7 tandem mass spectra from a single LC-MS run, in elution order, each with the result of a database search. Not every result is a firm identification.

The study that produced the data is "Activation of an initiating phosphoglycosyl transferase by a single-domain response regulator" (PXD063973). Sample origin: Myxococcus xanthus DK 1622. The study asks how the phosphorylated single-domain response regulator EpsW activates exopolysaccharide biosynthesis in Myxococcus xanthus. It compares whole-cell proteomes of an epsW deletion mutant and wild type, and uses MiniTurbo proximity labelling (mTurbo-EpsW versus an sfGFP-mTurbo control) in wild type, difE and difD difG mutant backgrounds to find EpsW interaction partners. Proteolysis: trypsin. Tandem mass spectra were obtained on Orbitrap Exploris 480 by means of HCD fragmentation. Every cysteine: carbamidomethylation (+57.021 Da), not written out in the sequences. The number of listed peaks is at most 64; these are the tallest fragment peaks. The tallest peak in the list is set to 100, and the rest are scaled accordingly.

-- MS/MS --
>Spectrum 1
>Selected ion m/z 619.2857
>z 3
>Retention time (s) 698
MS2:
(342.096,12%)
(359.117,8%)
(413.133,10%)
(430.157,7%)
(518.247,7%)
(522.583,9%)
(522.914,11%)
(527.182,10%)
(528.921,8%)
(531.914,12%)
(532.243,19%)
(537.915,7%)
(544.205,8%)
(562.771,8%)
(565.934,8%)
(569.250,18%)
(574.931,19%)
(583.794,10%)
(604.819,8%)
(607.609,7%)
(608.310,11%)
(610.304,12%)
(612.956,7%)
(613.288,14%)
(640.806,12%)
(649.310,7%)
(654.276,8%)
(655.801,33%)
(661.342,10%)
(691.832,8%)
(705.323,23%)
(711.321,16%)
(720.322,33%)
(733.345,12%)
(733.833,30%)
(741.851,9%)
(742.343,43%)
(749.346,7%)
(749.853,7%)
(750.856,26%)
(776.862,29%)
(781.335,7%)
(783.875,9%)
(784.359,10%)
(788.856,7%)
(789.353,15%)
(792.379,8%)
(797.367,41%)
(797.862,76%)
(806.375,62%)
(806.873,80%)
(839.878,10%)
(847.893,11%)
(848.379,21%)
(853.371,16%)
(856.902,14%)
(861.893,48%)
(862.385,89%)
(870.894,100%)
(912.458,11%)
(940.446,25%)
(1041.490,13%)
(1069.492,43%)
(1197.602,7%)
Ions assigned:
| m/z | ion |
|---|---|
| 806.87 | y15++ |
| 359.12 | b3+ +QDD |
| 430.16 | b4+ +A |
| 544.21 | b5+ +N |
| 649.31 | b12++ |
| 742.34 | b14++ +EG |
| 806.38 | b15++ +Q |
| 870.89 | b16++ +E |
| 1069.49 | y10-H2O+ |
| 342.10 | b3-NH3+ |
| 413.13 | b4-NH3+ |
| 640.81 | b12-NH3++ |
| 705.32 | b13-NH3++ |
| 733.35 | b14-H2O++ |
| 733.83 | b14-NH3++ |
| 797.37 | b15-H2O++ |
| 797.86 | b15-NH3++ |
| 861.89 | b16-H2O++ |
| 862.39 | b16-NH3++ |
| 613.29 | p-H2O+++ |
Top candidate: QDDANKPSLRGDEGQEP
ID confidence: 0.99

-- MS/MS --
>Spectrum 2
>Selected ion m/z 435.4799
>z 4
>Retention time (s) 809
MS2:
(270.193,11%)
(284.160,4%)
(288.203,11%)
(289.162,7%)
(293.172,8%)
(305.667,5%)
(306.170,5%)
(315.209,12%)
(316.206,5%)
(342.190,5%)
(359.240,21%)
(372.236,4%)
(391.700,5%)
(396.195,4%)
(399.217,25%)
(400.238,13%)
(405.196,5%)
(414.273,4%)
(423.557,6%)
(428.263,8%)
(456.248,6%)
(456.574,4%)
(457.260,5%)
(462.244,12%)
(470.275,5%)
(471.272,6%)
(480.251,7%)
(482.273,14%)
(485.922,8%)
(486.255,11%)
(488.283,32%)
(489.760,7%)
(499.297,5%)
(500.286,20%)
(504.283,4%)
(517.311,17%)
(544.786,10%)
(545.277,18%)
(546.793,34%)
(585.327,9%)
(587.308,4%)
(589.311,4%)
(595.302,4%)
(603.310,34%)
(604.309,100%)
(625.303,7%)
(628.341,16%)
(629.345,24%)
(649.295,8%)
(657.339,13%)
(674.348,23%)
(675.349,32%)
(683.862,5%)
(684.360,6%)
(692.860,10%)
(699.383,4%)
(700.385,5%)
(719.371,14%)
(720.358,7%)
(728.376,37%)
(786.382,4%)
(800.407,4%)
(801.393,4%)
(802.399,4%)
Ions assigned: none made
Top candidate: none found

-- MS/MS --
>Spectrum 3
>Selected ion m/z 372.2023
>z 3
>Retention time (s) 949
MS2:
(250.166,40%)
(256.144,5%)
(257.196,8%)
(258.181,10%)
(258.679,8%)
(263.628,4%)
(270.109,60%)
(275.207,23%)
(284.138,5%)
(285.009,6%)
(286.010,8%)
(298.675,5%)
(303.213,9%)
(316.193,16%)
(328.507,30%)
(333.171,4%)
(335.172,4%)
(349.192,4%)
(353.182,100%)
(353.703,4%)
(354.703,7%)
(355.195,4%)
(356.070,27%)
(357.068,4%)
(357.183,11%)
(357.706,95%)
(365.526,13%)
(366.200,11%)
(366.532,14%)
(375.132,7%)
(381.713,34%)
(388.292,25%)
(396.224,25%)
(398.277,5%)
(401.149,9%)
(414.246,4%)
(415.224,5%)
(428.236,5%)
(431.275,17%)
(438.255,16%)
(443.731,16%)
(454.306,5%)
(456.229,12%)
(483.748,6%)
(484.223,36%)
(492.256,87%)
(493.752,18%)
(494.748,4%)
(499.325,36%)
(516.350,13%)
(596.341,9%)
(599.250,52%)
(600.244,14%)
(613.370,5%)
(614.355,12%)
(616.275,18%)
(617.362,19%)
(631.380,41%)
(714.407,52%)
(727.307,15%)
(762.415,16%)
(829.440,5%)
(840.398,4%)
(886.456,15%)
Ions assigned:
| m/z | ion |
|---|---|
| 275.21 | y2+ +KK |
| 388.29 | y3+ +L |
| 516.35 | y4+ +Q |
| 258.68 | y4++ |
| 631.38 | y5+ +D |
| 316.19 | y5++ |
| 762.42 | y6+ +M |
| 381.71 | y6++ |
| 438.26 | y7++ +L |
| 353.18 | b3+ +QE[-18.0106]L |
| 484.22 | b4+ +M |
| 599.25 | b5+ +D |
| 727.31 | b6+ +Q |
| 840.40 | b7+ +L |
| 257.20 | y2-H2O+ |
| 258.18 | y2-NH3+ |
| 499.33 | y4-NH3+ |
| 250.17 | y4-NH3++ |
| 613.37 | y5-H2O+ |
| 614.36 | y5-NH3+ |
| 335.17 | b3-H2O+ |
| 456.23 | a4+ |
| 366.20 | p-H2O+++ |
| 366.53 | p-NH3+++ |
| 375.13 | int(MDQ) |
Top candidate: QE[-18.0106]LMDQLKK
ID confidence: 0.90

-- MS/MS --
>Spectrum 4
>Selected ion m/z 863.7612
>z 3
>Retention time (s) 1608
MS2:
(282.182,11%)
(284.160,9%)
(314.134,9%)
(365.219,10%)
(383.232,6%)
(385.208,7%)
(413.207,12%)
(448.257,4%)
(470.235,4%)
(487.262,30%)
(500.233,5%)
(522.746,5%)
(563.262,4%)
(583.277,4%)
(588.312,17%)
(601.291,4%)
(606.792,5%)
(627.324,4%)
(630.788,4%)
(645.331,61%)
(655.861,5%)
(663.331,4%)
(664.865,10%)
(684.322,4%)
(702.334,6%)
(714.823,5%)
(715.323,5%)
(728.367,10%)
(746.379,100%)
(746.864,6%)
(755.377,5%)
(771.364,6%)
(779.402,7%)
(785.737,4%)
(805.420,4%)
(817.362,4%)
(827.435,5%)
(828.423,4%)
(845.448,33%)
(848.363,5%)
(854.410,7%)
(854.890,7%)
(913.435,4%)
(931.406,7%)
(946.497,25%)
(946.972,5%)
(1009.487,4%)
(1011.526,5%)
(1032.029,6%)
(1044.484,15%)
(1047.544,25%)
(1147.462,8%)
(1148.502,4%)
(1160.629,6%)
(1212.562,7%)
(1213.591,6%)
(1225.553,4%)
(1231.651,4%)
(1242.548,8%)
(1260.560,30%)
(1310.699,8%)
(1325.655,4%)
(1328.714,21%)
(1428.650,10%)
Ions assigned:
| m/z | ion |
|---|---|
| 487.26 | y4+ |
| 588.31 | y5+ +T |
| 645.33 | y6+ +G |
| 746.38 | y7+ +T |
| 845.45 | y8+ +V |
| 946.50 | y9+ +T |
| 1047.54 | y10+ +T |
| 1160.63 | y11+ +L |
| 1231.65 | y12+ +A |
| 1328.71 | y13+ +P |
| 664.87 | y13++ |
| 314.13 | b3+ +SEP |
| 413.21 | b4+ +V |
| 500.23 | b5+ +S |
| 601.29 | b6+ +T |
| 702.33 | b7+ +T |
| 1147.46 | b11+ |
| 1260.56 | b12+ +L |
| 1428.65 | b14+ +PA |
| 470.24 | y4-NH3+ |
| 627.32 | y6-H2O+ |
| 728.37 | y7-H2O+ |
| 827.44 | y8-H2O+ |
| 828.42 | y8-NH3+ |
| 1310.70 | y13-H2O+ |
| 655.86 | y13-H2O++ |
| 583.28 | b6-H2O+ |
| 684.32 | b7-H2O+ |
| 1242.55 | b12-H2O+ |
| 385.21 | a4+ |
| 282.18 | int(LPA) |
| 284.16 | int(PVS) |
| 383.23 | int(PALT) |
Top candidate: SEPVSTTSEDNLPALTTVTGTPTNR via the M+1 peak
ID confidence: 0.99

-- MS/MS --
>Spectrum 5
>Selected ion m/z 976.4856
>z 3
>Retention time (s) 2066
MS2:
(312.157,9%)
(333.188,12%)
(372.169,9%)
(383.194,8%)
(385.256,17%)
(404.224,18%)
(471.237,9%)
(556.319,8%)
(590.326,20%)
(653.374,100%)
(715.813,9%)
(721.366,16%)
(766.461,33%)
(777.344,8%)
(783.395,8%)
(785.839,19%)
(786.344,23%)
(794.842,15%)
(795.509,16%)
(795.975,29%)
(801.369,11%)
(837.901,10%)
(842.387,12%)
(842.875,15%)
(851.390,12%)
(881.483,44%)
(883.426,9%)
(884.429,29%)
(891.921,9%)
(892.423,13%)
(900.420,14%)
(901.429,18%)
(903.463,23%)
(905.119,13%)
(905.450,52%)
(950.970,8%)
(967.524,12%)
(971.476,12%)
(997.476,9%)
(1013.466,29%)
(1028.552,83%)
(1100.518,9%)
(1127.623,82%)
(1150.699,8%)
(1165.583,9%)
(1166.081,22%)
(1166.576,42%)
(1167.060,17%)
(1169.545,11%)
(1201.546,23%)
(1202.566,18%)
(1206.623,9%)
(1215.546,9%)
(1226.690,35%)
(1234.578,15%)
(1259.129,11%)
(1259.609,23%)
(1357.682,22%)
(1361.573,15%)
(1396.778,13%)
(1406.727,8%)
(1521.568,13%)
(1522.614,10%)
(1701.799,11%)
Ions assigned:
| m/z | ion |
|---|---|
| 385.26 | y3+ +PIR |
| 556.32 | y5+ +GN |
| 653.37 | y6+ +P |
| 766.46 | y7+ +L |
| 881.48 | y8+ +D |
| 1028.55 | y9+ +F |
| 1127.62 | y10+ +V |
| 1226.69 | y11+ +V |
| 1396.78 | y13+ +GL |
| 372.17 | b3+ +YAH |
| 471.24 | b4+ +V |
| 900.42 | b8+ |
| 971.48 | b9+ +A |
| 1100.52 | b10+ +E |
| 1215.55 | b11+ +D |
| 715.81 | b13++ +NT |
| 794.84 | b15++ +TG |
| 1701.80 | b16+ +L |
| 851.39 | b16++ |
| 785.84 | b15-H2O++ |
| 786.34 | b15-NH3++ |
| 842.39 | b16-H2O++ |
| 842.88 | b16-NH3++ |
| 891.92 | b17-H2O++ |
| 892.42 | b17-NH3++ |
| 383.19 | int(DLPG) |
Top candidate: YAHVTN[+0.9840]NVAEDNTTGLVVFDLPGNPIR
ID confidence: 0.50
Other possibilities: YAHVTNN[+0.9840]VAEDNTTGLVVFDLPGNPIR, probability 0.45
The peaks do not settle the modification site.

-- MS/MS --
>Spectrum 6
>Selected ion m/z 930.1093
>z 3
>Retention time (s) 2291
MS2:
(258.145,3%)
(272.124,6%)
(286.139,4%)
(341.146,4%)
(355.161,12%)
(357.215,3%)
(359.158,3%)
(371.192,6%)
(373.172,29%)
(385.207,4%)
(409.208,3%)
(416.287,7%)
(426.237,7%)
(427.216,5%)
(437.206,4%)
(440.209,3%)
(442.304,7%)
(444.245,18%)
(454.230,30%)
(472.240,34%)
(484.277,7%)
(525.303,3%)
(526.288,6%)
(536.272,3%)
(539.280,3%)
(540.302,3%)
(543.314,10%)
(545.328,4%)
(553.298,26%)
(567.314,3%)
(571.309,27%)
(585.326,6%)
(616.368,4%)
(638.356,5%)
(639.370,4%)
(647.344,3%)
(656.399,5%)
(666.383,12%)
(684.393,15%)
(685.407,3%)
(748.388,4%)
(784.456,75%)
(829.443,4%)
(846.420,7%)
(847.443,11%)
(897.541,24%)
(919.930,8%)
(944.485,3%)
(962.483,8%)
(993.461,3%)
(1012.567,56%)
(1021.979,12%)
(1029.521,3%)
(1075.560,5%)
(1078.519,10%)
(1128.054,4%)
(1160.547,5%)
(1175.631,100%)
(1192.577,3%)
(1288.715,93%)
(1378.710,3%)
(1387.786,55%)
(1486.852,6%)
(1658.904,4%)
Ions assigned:
| m/z | ion |
|---|---|
| 846.42 | y8+ |
| 919.93 | y17++ |
| 993.46 | y18++ +F |
| 1021.98 | y19++ +G |
| 1078.52 | y20++ +L |
| 1128.05 | y21++ +V |
| 1192.58 | y22++ +E |
Top candidate: AEGFEVLGFPANNFLGQEPGSESEIK, carrying a sodium ion in place of a proton (+21.982 Da) at an undetermined site
ID confidence: 0.40

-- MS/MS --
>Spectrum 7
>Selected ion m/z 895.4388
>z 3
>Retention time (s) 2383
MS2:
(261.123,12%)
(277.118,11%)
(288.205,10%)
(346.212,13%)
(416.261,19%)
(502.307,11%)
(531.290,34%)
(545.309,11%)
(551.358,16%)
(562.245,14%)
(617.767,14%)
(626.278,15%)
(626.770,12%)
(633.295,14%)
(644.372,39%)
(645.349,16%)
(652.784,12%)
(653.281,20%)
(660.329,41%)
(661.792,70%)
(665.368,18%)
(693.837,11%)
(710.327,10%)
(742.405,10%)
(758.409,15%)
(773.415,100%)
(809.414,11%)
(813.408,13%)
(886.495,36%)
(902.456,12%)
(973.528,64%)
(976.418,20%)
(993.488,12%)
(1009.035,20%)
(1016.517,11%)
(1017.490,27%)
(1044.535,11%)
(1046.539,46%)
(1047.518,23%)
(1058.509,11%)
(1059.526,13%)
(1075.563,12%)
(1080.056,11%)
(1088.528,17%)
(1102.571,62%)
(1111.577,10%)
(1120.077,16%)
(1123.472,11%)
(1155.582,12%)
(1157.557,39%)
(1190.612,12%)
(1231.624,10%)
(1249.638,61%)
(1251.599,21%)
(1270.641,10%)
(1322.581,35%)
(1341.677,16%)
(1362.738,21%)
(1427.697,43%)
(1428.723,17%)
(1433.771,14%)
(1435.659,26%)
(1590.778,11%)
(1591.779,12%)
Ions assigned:
| m/z | ion |
|---|---|
| 288.21 | y2+ +IR |
| 416.26 | y3+ +Q |
| 531.29 | y4+ +D |
| 644.37 | y5+ +L |
| 773.42 | y6+ +E |
| 886.50 | y7+ +I |
| 973.53 | y8+ +S |
| 1102.57 | y9+ +E |
| 1249.64 | y10+ +F |
| 1362.74 | y11+ +L |
| 1433.77 | y12+ +A |
| 633.30 | b6+ |
| 976.42 | b10+ |
| 1123.47 | b11+ +F |
| 562.25 | b11++ |
| 626.28 | b12++ +Q |
| 1322.58 | b13+ +A |
| 661.79 | b13++ |
| 1435.66 | b14+ +L |
| 1231.62 | y10-H2O+ |
| 1017.49 | y18-H2O++ |
| 617.77 | b12-NH3++ |
| 652.78 | b13-H2O++ |
| 653.28 | b13-NH3++ |
| 277.12 | int(FE) |
Top candidate: KGNEGFGN[+0.9840]GNFQALFESIELDQIR
ID confidence: 0.75
Other possibilities: KGNEGFGNGN[+0.9840]FQALFESIELDQIR, probability 0.15
The peaks do not settle the modification site.